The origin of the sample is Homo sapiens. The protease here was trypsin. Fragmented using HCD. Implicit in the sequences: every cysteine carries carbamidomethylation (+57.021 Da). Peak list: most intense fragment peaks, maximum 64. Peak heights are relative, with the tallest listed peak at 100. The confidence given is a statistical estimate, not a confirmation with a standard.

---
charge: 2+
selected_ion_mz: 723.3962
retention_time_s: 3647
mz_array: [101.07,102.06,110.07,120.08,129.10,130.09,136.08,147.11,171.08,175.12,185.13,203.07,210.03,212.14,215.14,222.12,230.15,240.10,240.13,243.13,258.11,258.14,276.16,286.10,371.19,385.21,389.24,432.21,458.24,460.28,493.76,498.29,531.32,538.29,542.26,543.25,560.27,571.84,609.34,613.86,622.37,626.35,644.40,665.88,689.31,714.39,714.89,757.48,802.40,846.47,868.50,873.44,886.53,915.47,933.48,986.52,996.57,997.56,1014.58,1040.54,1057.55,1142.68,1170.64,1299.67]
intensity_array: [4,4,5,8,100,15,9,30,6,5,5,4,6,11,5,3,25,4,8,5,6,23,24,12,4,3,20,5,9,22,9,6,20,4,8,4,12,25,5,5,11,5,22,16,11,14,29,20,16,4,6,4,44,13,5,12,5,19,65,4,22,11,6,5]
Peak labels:
y1 147.11
y2 276.16
y3 389.24
y4 460.28
y5 531.32
y6 644.40
y7 757.48
y8 886.53
y9 1014.58
y10 1142.68
y10^2 571.84
y11^2 622.37
y12^2 665.88
b2 203.07
b4 432.21
b5 560.27
b6 689.31
b7 802.40
b8 915.47
b8^2 458.24
b9 986.52
b9^2 493.76
b10 1057.55
b11 1170.64
b12 1299.67
y1-18 129.10
y1-17 130.09
y2-18 258.14
y9-18 996.57
y9-17 997.56
y11-17^2 613.86
b3-18 286.10
b5-18 542.26
prec-18^2 714.39
prec-17^2 714.89
int(LA) 185.13
int(TK-18) 212.14
int(EI-28) 215.14
int(TK) 230.15
int(QE-18) 240.10
int(EI) 243.13
int(QE) 258.11
int(QEI) 371.19
int(AALE) 385.21
imm Q 101.07
imm E 102.06
Likeliest peptide: N[Deamidated]STKQEILAALEK
Chance of being right: 99%
PTMs: deamidation on N1
Explained intensity: 89%
From protein: Prosaposin (PSAP, P07602)